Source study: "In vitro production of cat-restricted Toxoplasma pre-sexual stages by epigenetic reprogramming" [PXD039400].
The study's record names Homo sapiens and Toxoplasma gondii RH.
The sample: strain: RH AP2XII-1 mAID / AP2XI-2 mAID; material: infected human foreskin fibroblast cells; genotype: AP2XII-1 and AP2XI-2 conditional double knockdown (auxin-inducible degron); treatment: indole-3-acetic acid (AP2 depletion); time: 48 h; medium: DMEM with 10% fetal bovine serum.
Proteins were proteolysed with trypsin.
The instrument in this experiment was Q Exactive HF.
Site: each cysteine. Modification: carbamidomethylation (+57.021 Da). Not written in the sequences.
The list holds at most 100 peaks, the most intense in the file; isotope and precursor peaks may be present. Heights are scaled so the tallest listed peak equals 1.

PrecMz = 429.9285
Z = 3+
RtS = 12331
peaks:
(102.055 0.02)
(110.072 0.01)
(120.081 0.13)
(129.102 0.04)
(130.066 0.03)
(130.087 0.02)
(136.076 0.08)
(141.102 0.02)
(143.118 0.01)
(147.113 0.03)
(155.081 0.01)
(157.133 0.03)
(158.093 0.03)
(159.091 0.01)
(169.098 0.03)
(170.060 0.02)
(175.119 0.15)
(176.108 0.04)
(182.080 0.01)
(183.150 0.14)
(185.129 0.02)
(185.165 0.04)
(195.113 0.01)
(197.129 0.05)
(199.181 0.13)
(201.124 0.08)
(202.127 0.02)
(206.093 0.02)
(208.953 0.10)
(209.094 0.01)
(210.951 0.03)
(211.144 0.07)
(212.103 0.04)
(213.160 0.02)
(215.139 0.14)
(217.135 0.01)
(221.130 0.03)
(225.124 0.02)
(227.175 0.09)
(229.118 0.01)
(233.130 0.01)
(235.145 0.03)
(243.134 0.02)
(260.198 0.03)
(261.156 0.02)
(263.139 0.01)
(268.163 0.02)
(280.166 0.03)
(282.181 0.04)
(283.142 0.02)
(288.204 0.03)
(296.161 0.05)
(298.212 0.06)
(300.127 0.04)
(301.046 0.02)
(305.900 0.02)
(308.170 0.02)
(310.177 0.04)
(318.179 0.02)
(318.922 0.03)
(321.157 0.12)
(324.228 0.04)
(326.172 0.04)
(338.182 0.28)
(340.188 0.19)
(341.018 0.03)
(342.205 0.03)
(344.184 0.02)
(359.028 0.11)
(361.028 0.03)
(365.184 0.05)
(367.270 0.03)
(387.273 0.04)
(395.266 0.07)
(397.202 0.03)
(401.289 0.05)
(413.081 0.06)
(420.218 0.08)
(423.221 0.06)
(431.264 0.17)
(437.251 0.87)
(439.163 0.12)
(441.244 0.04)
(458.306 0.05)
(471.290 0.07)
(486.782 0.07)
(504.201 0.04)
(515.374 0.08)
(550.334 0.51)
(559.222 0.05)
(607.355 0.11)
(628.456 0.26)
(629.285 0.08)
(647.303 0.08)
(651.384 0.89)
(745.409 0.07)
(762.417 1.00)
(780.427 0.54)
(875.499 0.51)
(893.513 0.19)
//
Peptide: LLAPIETLVYR
Match confidence: 99%
Mods: none
Monoisotopic mass: 1286.7598 Da
Explained intensity: 69%
Bond coverage: 9 of 10
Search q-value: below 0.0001
Observed mass: 1286.764 Da
Annotation:
  175.119 y(1)
  338.182 y(2)
  437.251 y(3)
  550.334 y(4)
  651.384 y(5)
  780.427 y(6)
  893.513 y(7)
  227.175 b(2)
  298.212 b(3)
  395.266 b(4)
  158.093 y(1)-NH3
  321.157 y(2)-NH3
  762.417 y(6)-H2O
  875.499 y(7)-H2O
  486.782 y(8)-H2O^2+
  199.181 a(2)
  367.270 a(4)
  141.102 internal AP-CO
  157.133 internal LA-CO
  169.098 internal AP
  183.150 internal PI-CO
  185.129 internal LA
  185.165 internal LV-CO
  197.129 internal TL-H2O
  211.144 internal PI
  213.160 internal LV
  215.139 internal TL
  225.124 internal IE-H2O
  235.145 internal VY-CO
  243.134 internal IE
  263.139 internal VY
  282.181 internal LAP
  326.172 internal IET-H2O
  340.188 internal PIE
  344.184 internal IET
  102.055 imm. E
  136.076 imm. Y